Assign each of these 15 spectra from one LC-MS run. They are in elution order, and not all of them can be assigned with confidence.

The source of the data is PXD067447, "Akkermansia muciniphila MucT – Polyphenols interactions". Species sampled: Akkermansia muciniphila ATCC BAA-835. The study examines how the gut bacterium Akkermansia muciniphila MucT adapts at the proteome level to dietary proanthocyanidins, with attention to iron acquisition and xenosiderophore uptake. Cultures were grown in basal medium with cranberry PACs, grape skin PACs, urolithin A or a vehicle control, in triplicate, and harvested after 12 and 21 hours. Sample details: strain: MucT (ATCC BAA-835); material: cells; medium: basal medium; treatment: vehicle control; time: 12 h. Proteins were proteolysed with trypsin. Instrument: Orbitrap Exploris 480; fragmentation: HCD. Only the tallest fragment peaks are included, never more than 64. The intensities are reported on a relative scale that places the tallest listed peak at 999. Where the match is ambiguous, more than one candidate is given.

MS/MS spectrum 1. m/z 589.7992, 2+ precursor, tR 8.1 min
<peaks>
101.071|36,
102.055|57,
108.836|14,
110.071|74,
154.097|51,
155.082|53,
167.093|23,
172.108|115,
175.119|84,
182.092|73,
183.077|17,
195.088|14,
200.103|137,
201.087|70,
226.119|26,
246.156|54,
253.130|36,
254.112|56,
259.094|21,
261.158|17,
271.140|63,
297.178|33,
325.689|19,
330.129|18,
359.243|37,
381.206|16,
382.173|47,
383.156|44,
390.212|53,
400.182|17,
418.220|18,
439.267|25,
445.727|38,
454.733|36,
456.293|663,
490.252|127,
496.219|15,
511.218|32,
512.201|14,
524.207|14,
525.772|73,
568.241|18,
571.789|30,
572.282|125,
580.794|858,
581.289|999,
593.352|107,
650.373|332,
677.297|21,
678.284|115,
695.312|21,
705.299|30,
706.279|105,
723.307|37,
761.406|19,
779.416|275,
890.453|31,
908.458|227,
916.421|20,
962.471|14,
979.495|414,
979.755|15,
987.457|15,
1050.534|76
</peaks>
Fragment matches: 581.289 p-NH3++, 580.794 p-H2O++, 456.293 y4, 979.495 y9, 650.373 y6, 779.416 y7, 908.458 y8, 200.103 b2, 490.252 y9++, 172.108 a2, 593.352 y5, 706.279 b7-NH3, 175.119 y1, 1050.534 y10, 110.071 immonium H, 182.092 b2-H2O, 525.772 y10++, 201.087 internal AE, 271.140 b3, 102.055 immonium E, 254.112 b3-NH3, 246.156 y2, 390.212 y7++, 382.173 b4-H2O, 383.156 b4-NH3, 445.727 y8-H2O++, 359.243 y3, 723.307 b7, 454.733 y8++, 253.130 b3-H2O, 101.071 a1, 297.178 y5++, 511.218 b5-H2O, 890.453 y8-H2O, 705.299 b7-H2O, 439.267 y4-NH3, 167.093 internal GH-CO, 259.094 internal EE, 695.312 a7, 916.421 b9-NH3, 325.689 y6++, 761.406 y7-H2O, 568.241 b6-H2O, 330.129 internal AEE, 400.182 b4, 183.077 b2-NH3, 381.206 y7-H2O++, 987.457 b10-NH3, 962.471 y9-NH3, 195.088 internal GH, 512.201 b5-NH3
Top hit: QAAEEGHPLAR (99%)
Monoisotopic mass: 1177.5840 Da
From protein: Sel1 domain protein repeat-containing protein (Amuc_2163, B2UPU2)
Location: 430-440
Observed mass: 1177.584 Da
Order not shown by the fragments: none

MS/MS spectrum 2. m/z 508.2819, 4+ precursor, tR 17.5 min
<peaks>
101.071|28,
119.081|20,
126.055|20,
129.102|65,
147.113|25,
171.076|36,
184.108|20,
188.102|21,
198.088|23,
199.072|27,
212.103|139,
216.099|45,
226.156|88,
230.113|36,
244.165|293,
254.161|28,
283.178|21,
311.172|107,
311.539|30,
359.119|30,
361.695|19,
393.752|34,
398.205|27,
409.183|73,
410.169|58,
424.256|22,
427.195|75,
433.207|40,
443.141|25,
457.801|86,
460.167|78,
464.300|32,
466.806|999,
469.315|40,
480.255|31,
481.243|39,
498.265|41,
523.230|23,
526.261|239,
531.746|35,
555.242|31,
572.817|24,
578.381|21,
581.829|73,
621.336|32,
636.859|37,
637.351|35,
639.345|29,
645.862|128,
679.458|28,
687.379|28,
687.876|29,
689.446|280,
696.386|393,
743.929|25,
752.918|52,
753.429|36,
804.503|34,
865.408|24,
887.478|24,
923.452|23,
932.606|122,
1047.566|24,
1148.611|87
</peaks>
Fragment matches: 466.806 y8++, 696.386 y12++, 244.165 y2, 689.446 internal PRPLPK, 526.261 b5, 212.103 internal PN, 645.862 y11++, 932.606 y8, 311.172 internal PNV, 226.156 y2-H2O, 460.167 internal TQDD, 427.195 b4, 581.829 y10++, 409.183 b4-H2O, 129.102 y1-H2O, 410.169 b4-NH3, 752.918 y13++, 216.099 b2, 498.265 a5, 469.315 y4, 636.859 y11-H2O++, 230.113 internal TQ, 637.351 y11-NH3++, 464.300 internal PRPL, 621.336 b6-H2O, 359.119 internal QDD, 311.539 y8+++, 639.345 b6, 687.876 y12-NH3++, 101.071 a1, 687.379 y12-H2O++, 254.161 internal PR, 679.458 y6, 398.205 internal SPNV, 199.072 b2-NH3, 147.113 y1, 743.929 y13-H2O++, 198.088 b2-H2O, 424.256 internal PNVL, 188.102 a2, 184.108 internal PN-CO
Top hit: QSPNVLTQDDPRPLPKPK (99%)
Monoisotopic mass: 2029.0956 Da
From protein: Uncharacterized protein (Amuc_1102, B2UR43)
Location: 46-63
Observed mass: 2029.098 Da
Order not shown by the fragments: Q1-S2, P3-N4, P11-R12, P13-L14, P15-K16

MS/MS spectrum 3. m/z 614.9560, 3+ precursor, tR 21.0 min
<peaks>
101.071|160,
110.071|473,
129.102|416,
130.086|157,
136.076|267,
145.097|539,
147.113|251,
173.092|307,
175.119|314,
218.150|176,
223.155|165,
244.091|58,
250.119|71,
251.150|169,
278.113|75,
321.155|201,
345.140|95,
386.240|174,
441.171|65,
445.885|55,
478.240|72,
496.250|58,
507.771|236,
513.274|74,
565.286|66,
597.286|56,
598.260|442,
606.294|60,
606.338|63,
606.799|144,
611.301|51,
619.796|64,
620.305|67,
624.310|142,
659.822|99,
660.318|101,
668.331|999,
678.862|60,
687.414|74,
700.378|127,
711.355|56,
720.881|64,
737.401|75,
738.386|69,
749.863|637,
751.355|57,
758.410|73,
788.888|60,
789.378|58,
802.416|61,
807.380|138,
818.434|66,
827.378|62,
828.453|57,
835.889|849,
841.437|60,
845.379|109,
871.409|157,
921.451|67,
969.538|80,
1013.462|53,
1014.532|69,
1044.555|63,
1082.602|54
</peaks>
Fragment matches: 668.331 y12++, 835.889 y15++, 749.863 y13++, 145.097 a2, 175.119 y1, 173.092 b2, 136.076 immonium Y, 101.071 immonium Q, 871.409 y16++, 807.380 y14++, 659.822 y12-NH3++, 345.140 b4, 827.378 y15-NH3++, 244.091 internal AGD, 751.355 y6-H2O
Top hit: TAGDYPGQAGRWYGSTR (90%)
Monoisotopic mass: 1841.8445 Da
From protein: Lipolytic protein G-D-S-L family (Amuc_0455, B2UNI1)
Location: 70-86
Observed mass: 1841.846 Da
Order not shown by the fragments: P6-T16

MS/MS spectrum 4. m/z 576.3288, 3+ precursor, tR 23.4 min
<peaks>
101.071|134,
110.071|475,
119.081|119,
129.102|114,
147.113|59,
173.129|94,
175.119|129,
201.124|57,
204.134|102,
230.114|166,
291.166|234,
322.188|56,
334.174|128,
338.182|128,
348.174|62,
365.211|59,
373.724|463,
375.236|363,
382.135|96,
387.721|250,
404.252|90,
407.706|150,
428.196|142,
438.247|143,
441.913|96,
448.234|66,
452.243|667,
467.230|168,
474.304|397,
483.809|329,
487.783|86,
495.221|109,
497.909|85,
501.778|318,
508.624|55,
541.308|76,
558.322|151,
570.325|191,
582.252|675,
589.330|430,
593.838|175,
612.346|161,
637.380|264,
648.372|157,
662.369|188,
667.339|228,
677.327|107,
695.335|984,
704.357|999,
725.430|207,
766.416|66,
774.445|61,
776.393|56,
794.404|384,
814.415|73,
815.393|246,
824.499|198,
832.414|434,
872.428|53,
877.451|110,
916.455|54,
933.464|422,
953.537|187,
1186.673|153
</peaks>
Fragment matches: 452.243 b8++, 110.071 immonium H, 501.778 b9++, 637.380 b6, 387.721 b7++, 291.166 y3, 725.430 y7, 824.499 y8, 570.325 p-H2O+++, 662.369 b12++, 953.537 y9, 593.838 b11++, 612.346 y6, 1186.673 b11, 558.322 b10++, 129.102 y1-H2O, 204.134 y2, 404.252 y4, 541.308 y5, 774.445 b7, 147.113 y1, 322.188 internal LAH
Top hit: VRLPNGHEVLAHISGK (99%)
Monoisotopic mass: 1725.9638 Da
From protein: Translation initiation factor IF-1 (infA, B2URH3)
Location: 16-31
Observed mass: 1725.965 Da
Order not shown by the fragments: V1-G6
Further peaks fit a co-eluting peptide: SLHEDIVTQDDVSIR/3 at m/z 576.29, with 175.119 y1, 201.124 b2, 338.182 b3, 375.236 y3, 474.304 y4, 582.252 b5, 589.330 y5, 695.335 b6, 704.357 y6, 794.404 b7, 832.414 y7, 933.464 y8

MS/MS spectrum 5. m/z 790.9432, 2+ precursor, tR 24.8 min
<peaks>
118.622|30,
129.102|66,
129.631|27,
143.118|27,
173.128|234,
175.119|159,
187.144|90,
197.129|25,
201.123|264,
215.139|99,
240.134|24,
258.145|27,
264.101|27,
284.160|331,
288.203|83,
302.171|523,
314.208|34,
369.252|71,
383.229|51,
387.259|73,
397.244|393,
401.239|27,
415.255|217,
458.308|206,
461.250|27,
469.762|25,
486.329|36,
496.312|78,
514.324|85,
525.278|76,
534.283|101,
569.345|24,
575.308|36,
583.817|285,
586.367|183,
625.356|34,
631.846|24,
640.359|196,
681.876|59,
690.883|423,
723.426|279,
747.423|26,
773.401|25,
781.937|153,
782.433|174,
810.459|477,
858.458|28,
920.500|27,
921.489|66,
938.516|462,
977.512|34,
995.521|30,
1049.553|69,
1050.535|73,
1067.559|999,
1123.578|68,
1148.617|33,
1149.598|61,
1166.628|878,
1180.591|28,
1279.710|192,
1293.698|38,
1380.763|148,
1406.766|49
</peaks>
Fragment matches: 1067.559 y9, 1166.628 y10, 302.171 b3, 810.459 y7, 938.516 y8, 690.883 y12++, 397.244 b4-H2O, 284.160 b3-H2O, 583.817 y10++, 723.426 y6, 201.123 b2, 173.128 a2, 415.255 b4, 458.308 y4, 640.359 y11++, 1279.710 y11, 586.367 y5, 782.433 p-NH3++, 175.119 y1, 781.937 p-H2O++, 1380.763 y12, 534.283 y9++, 215.139 internal LT, 187.144 internal LT-CO, 514.324 b5, 288.203 y2, 496.312 b5-H2O, 525.278 y9-H2O++, 1050.535 y9-NH3, 387.259 a4, 1049.553 y9-H2O, 1123.578 b10, 921.489 y8-NH3, 1149.598 y10-NH3, 681.876 y12-H2O++, 1406.766 b13, 486.329 a5, 575.308 y10-NH3++, 625.356 b6-H2O, 977.512 b9-H2O, 314.208 internal TIV, 1148.617 y10-H2O, 995.521 b9, 858.458 b8, 1180.591 b11, 920.500 y8-H2O, 461.250 y8-NH3++, 747.423 y13++, 469.762 y8++, 197.129 internal LT-H2O, 631.846 y11-NH3++, 569.345 y5-NH3
Top hit: SLTIVEQSHQGLLR (99%)
Monoisotopic mass: 1579.8682 Da
From protein: Serine/threonine protein kinase (Amuc_0196, B2UM91)
Location: 68-81
Observed mass: 1579.872 Da
Order not shown by the fragments: none

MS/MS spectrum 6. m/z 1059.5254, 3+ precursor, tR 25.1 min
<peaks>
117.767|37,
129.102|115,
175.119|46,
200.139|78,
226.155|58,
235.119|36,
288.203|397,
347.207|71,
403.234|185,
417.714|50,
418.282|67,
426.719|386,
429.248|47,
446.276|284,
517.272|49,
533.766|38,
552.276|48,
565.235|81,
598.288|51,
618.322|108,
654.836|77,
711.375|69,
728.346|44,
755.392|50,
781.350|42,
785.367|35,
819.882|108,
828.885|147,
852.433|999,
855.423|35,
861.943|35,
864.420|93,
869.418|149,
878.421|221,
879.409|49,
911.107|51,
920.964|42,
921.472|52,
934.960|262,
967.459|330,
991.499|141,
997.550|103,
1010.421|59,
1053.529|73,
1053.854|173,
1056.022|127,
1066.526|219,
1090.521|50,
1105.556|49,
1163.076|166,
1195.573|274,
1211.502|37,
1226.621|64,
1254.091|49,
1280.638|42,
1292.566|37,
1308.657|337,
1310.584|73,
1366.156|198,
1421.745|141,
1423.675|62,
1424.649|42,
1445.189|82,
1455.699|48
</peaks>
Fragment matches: 852.433 y7, 288.203 y2, 426.719 y7++, 1308.657 y11, 967.459 y8, 446.276 b4, 1195.573 y10, 934.960 b21++, 878.421 b20++, 1066.526 y9, 1366.156 y28++, 403.234 y3, 1053.854 p-NH3+++, 1163.076 b25++, 869.418 b20-H2O++, 828.885 b19++, 991.499 b22++, 1421.745 y12, 1056.022 b23++, 618.322 y5, 819.882 b19-H2O++, 997.550 b10, 1445.189 b30++, 565.235 internal PHTND, 200.139 b2, 654.836 y11++, 1053.529 p-H2O+++, 347.207 b3, 711.375 y12++, 418.282 a4, 1226.621 b13, 226.155 internal PK, 598.288 y10++, 417.714 y7-H2O++, 1090.521 y22++, 1105.556 b24++, 517.272 y4, 1455.699 b16, 552.276 internal PKGGPD, 429.248 b4-NH3, 175.119 y1, 728.346 b16++, 533.766 y9++, 235.119 internal PH, 785.367 b18++
Top hit: AKFVPKGGPDGGDGGDGGSVILEVDPHTNDLR (98%)
Monoisotopic mass: 3175.5534 Da
From protein: GTPase Obg (obg, B2UQ30)
Location: 25-56
Observed mass: 3175.554 Da
Order not shown by the fragments: A1-K2, P5-D10, G11-D13, G14-D16, P26-H27

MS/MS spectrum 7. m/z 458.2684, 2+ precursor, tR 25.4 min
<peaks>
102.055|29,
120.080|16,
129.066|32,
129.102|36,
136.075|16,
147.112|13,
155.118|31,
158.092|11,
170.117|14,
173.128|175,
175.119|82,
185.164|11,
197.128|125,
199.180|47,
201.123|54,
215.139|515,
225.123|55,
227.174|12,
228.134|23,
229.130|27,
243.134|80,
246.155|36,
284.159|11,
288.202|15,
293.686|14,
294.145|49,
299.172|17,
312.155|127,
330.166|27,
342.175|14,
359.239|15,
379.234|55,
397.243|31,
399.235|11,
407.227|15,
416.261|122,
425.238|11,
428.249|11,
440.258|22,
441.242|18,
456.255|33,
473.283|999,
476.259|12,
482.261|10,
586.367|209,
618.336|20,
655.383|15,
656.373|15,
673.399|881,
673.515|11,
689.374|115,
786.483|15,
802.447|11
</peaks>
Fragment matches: 473.283 y5, 673.399 y7, 215.139 a2, 586.367 y6, 173.128 internal IS-CO, 312.155 b3-H2O, 416.261 y4, 175.119 y1, 243.134 b2, 225.123 b2-H2O, 201.123 internal IS, 246.155 y2, 456.255 y5-NH3, 102.055 a1, 330.166 b3, 229.130 y2-NH3, 228.134 internal IGG, 299.172 internal GGLA, 359.239 y3, 656.373 y7-NH3, 786.483 y8, 655.383 y7-H2O, 293.686 y6++, 425.238 b4-H2O, 158.092 y1-NH3, 399.235 y4-NH3, 482.261 b5-H2O
Top hit: EISIGGLAR (99%)
Monoisotopic mass: 914.5185 Da
From protein: GDP-L-fucose synthase (fcl, B2URI8)
Location: 291-299
Observed mass: 914.522 Da
Order not shown by the fragments: none

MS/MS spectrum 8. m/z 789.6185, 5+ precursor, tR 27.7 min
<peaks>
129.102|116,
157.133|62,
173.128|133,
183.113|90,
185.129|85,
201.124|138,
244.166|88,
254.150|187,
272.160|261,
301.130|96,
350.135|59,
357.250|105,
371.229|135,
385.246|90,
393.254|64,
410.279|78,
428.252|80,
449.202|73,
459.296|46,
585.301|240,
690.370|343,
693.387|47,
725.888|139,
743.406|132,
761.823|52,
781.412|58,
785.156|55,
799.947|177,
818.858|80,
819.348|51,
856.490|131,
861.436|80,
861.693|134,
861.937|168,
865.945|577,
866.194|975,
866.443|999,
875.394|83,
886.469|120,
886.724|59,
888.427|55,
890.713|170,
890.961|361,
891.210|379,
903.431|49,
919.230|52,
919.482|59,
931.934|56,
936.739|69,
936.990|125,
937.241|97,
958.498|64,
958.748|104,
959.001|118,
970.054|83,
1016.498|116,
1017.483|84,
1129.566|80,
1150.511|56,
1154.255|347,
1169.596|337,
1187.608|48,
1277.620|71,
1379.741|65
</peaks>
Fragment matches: 1154.255 y31+++, 272.160 b3, 254.150 b3-H2O, 799.947 y15++, 201.124 b2, 371.229 internal SAIV, 173.128 a2, 743.406 y14++, 856.490 y16++, 886.469 y24+++, 129.102 y1-H2O, 357.250 a4, 385.246 b4, 183.113 b2-H2O, 244.166 y2, 970.054 y18++, 393.254 y7++, 459.296 y4
Top hit: ISAIVPMVSHHDHTEHDVNIIITEQGVADLRGKSPK (90%)
Monoisotopic mass: 3943.0374 Da
From protein: Succinate CoA transferase (Amuc_0206, B2UMA1)
Location: 402-437
Observed mass: 3943.056 Da
Order not shown by the fragments: I1-S2, P6-D12, H13-V18, N19-I20, T23-D29, L30-G32, K33-S34, P35-K36

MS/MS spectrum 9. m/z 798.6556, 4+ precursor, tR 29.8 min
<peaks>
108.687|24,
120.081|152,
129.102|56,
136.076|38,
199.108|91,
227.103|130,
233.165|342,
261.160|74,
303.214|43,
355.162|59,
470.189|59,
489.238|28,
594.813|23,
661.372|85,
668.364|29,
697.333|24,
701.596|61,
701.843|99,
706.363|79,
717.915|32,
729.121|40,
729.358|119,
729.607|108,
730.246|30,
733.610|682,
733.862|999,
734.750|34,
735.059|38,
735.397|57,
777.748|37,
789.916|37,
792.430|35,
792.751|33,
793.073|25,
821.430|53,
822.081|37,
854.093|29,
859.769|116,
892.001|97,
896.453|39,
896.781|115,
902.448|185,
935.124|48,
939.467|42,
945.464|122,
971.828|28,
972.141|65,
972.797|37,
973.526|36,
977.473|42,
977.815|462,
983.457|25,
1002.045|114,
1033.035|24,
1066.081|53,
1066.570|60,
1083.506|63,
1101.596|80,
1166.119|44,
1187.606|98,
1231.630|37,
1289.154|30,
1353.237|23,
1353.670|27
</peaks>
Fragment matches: 977.815 y25+++, 233.165 a2, 902.448 y23+++, 120.081 immonium F, 945.464 y24+++, 859.769 y22+++, 1002.045 y17++, 892.001 y15++, 661.372 y11++, 1101.596 y19++, 261.160 b2, 355.162 internal PEQ, 470.189 internal PEQD, 129.102 y1-H2O, 1066.081 y18++, 821.430 y21+++, 1166.119 y20++, 303.214 y2, 136.076 immonium Y, 1231.630 y21++, 777.748 y20+++, 973.526 y16++, 717.915 y12++, 1289.154 y22++, 668.364 y17+++
Top hit: FIPEQDMEAQGYGKYLPLLHREGTDRK (99%)
Monoisotopic mass: 3190.5870 Da
From protein: Multifunctional fusion protein (msrB, B2UQK3)
Location: 345-371
Observed mass: 3190.593 Da
Order not shown by the fragments: F1-I2, G13-Y15, P17-D25, R26-K27

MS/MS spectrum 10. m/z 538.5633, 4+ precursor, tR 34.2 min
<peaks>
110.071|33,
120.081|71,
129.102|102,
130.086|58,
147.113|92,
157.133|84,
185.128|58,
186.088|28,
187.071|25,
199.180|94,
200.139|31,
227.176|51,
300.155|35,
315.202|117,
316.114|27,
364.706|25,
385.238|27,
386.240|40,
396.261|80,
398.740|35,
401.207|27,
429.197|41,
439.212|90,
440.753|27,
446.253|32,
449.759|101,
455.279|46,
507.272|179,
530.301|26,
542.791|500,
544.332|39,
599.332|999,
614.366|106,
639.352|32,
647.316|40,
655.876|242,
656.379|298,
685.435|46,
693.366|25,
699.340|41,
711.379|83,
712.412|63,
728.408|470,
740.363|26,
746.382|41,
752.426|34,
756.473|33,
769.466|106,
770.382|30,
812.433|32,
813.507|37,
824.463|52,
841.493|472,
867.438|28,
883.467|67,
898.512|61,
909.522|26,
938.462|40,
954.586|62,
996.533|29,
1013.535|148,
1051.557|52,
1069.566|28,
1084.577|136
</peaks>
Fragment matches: 599.332 y11++, 542.791 y10++, 841.493 b8, 728.408 b7, 656.379 y6, 655.876 y12++, 507.272 y9++, 1013.535 y9, 1084.577 y10, 315.202 y3, 769.466 y7, 614.366 b6, 129.102 y1-H2O, 449.759 y8++, 199.180 internal LI-CO, 147.113 y1, 157.133 internal LA-CO, 711.379 b7-NH3, 396.261 b4, 120.081 immonium F, 712.412 y13++, 954.586 b9, 898.512 y8, 130.086 y1-NH3, 185.128 internal LA, 824.463 b8-NH3, 227.176 internal LI, 429.197 internal LADE, 386.240 y4, 300.155 internal LAD, 639.352 y6-NH3, 200.139 y2-H2O, 186.088 internal AN, 316.114 internal ADE, 385.238 y7++, 440.753 y8-H2O++, 364.706 b7++, 187.071 internal AD
Top hit: KGPIFANLILADEINRAPAK (99%)
Monoisotopic mass: 2150.2212 Da
From protein: ATPase associated with various cellular activities AAA_3 (Amuc_1781, B2UMP3)
Location: 104-123
Observed mass: 2150.224 Da
Order not shown by the fragments: K1-I4, F5-A6, N15-R16, P18-A19

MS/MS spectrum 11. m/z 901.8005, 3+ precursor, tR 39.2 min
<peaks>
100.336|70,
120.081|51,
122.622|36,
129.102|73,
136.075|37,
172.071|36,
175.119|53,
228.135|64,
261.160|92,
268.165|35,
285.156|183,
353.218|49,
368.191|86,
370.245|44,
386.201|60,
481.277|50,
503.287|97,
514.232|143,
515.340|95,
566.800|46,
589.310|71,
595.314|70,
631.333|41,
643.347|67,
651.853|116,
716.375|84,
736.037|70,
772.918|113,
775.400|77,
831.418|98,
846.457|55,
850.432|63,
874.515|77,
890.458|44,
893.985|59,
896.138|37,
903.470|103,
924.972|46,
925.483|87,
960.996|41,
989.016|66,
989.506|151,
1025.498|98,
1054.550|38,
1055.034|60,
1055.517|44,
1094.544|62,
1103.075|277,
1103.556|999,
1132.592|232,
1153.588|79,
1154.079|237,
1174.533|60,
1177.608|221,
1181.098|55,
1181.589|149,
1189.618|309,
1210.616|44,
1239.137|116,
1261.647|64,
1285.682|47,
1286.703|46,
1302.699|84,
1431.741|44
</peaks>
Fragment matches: 285.156 b3, 515.340 y4, 1153.588 y22++, 643.347 y12++, 989.016 y19++, 228.135 b2, 1094.544 y21-NH3++, 175.119 y1, 481.277 b5-H2O, 1285.682 y12, 924.972 y17++, 136.075 immonium Y, 896.138 p-NH3+++
Top hit: INGLTPMGAATLYDGDEIALGDARLR (90%)
Monoisotopic mass: 2702.3698 Da
From protein: FHA domain containing protein (Amuc_0726, B2UQ28)
Location: 70-95
Observed mass: 2702.380 Da
Order not shown by the fragments: I1-N2, T5-M7, G8-A9, A10-D14, G15-D22, A23-L25

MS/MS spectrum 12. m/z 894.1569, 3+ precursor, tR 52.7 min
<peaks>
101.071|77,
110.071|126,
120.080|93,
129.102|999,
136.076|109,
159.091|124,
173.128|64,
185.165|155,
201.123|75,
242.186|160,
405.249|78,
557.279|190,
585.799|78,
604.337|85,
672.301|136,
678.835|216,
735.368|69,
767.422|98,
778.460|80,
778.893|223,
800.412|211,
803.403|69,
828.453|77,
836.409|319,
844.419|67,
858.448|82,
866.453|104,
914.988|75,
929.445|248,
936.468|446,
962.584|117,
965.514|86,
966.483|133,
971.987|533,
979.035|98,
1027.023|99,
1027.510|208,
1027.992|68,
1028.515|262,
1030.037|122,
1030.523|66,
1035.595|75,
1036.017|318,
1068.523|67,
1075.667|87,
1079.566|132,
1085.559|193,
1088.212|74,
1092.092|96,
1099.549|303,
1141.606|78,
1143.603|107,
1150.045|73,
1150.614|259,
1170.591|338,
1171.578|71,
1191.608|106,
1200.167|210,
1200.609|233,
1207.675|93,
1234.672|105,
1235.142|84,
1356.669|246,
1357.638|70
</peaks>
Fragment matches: 185.165 a2, 962.584 y9, 136.076 immonium Y, 1234.672 y23++, 1092.092 y20++, 120.080 immonium F, 1075.667 y10, 778.460 y7, 101.071 immonium Q
Top hit: VIDGIDDTTLTYGQLLAISVAFAKR (60%); anything else (40%)
Observed mass: 2679.449 Da

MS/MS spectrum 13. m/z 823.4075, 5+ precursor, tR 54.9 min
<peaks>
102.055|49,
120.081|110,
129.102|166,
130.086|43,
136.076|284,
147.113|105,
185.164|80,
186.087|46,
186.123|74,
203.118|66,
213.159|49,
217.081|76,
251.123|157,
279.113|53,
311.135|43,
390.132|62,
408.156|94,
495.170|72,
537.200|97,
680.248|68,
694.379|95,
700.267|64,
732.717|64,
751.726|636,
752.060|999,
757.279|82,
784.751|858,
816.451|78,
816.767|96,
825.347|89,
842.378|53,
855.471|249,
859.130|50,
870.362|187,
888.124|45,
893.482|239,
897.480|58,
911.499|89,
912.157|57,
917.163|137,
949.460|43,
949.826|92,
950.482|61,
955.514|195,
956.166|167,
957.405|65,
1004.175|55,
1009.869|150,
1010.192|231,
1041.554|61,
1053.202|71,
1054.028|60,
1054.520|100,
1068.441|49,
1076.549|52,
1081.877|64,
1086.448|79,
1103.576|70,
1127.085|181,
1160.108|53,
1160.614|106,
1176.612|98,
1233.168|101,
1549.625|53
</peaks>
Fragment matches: 752.060 y21+++ isotope, 784.751 y22+++, 751.726 y21+++, 136.076 immonium Y, 855.471 y24+++, 893.482 y25+++, 955.514 y27+++, 870.362 b7, 1127.085 y21++, 129.102 y1-H2O, 251.123 a2, 1009.869 y28+++, 917.163 y26+++, 120.081 immonium F, 147.113 y1, 1233.168 y23++, 1176.612 y22++, 537.200 b4, 694.379 y19+++, 408.156 b3, 911.499 y17-NH3++, 757.279 b6, 185.164 internal VL-CO, 1086.448 b9, 217.081 internal SE, 186.123 internal GK, 495.170 internal SEYD, 957.405 b8, 1081.877 y30+++, 700.267 b5, 732.717 y20+++, 390.132 internal MEE, 1549.625 b13, 842.378 a7, 279.113 b2, 102.055 immonium E, 213.159 internal VL, 1068.441 b9-H2O, 186.087 internal AN, 130.086 y1-NH3
Top hit: FMEEYGLSEYDANVLVGDLELARFFEEAARGTASGKK (99%)
Monoisotopic mass: 4111.9837 Da
From protein: Aspartyl/glutamyl-tRNA(Asn/Gln) amidotransferase subunit B (gatB, B2UMA7)
Location: 316-352
Observed mass: 4112.001 Da
Order not shown by the fragments: F1-M2, L19-K36

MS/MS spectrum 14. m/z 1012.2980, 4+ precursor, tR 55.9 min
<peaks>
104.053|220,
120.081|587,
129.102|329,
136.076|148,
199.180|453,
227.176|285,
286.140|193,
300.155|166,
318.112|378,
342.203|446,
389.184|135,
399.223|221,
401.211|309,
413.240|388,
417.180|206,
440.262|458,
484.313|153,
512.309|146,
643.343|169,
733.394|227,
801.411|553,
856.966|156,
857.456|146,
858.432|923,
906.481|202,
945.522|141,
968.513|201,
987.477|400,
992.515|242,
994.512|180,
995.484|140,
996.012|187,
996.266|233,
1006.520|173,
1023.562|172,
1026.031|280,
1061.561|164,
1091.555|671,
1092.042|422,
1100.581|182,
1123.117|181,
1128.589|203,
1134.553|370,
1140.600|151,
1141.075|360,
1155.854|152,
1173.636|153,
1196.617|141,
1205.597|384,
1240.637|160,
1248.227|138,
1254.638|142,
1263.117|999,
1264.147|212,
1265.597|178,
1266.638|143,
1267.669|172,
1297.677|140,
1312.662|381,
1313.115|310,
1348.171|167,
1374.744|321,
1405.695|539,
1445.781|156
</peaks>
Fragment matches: 1091.555 y21-NH3++, 120.081 immonium F, 440.262 y4, 733.394 b14++, 104.053 immonium M, 1006.520 y19-NH3++, 1267.669 b37+++
Top hit: LAGILVERPAENMAVIGIGINVFNDVSSIAGEIKDPPAR (60%); anything else (40%)
Observed mass: 4045.163 Da

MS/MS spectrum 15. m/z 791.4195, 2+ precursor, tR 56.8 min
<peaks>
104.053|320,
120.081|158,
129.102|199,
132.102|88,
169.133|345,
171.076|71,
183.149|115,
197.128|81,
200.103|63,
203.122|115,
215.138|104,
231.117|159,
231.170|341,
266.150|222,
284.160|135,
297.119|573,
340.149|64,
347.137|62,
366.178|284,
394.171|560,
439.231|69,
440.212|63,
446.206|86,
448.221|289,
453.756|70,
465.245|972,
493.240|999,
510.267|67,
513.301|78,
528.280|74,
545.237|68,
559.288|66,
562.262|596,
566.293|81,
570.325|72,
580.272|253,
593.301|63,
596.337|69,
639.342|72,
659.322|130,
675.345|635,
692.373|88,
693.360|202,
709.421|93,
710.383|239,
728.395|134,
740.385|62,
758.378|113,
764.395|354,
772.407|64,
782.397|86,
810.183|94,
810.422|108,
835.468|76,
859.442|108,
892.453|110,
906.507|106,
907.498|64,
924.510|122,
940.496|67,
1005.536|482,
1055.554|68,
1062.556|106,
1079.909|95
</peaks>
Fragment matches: 493.240 b5, 465.245 a5, 675.345 b7-H2O, 562.262 b6-H2O, 297.119 b3, 394.171 b4, 1005.536 b10, 764.395 b8, 169.133 internal PV-CO, 231.170 y2, 104.053 immonium M, 366.178 a4, 580.272 b6, 266.150 internal PVS-H2O, 693.360 b7, 231.117 internal MV, 284.160 internal PVS, 203.122 internal MV-CO, 892.453 b9, 1062.556 b11, 132.102 y1, 197.128 internal PV, 596.337 internal PVSIAQ, 559.288 y6-H2O, 200.103 internal AQ, 347.137 internal GSAM
Top hit: (-17.03)-QANPVSIAQLGSAMVL (99%)
Monoisotopic mass: 1580.8232 Da
From protein: Beta-lactamase domain protein (Amuc_0238, B2UMD2)
Location: 453-468
Observed mass: 1580.824 Da
Order not shown by the fragments: Q1-N3, S12-M14